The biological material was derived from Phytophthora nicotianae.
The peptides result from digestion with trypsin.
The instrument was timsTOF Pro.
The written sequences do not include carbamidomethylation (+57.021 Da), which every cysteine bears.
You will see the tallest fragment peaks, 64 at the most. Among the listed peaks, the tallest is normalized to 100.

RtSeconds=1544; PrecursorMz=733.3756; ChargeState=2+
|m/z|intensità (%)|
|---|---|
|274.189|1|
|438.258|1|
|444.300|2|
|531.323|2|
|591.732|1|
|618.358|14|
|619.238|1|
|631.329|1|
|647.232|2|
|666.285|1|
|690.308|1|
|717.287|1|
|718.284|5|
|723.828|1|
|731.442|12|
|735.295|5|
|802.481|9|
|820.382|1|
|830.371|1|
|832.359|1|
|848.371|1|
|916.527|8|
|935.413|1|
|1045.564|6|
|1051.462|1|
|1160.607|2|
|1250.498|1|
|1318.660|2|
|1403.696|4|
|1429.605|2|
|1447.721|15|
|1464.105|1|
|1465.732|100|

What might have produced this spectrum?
{"FGTDENALSSAVVR": "99%"}

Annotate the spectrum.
[(274.189, "y2"), (444.300, "y4"), (531.323, "y5"), (618.358, "y6"), (631.329, "y12 2+"), (647.232, "b6-NH3"), (717.287, "b7-H2O"), (731.442, "y7"), (735.295, "b7"), (802.481, "y8"), (820.382, "a8"), (830.371, "b8-H2O"), (848.371, "b8"), (916.527, "y9"), (935.413, "b9"), (1045.564, "y10"), (1160.607, "y11"), (1318.660, "y13"), (1465.732, "parent")]

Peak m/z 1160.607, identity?
m/z 1160.607 = y11; the last 11 residues (DENALSSAVVR), charge 1+.

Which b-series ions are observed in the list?
b7, b8 and b9.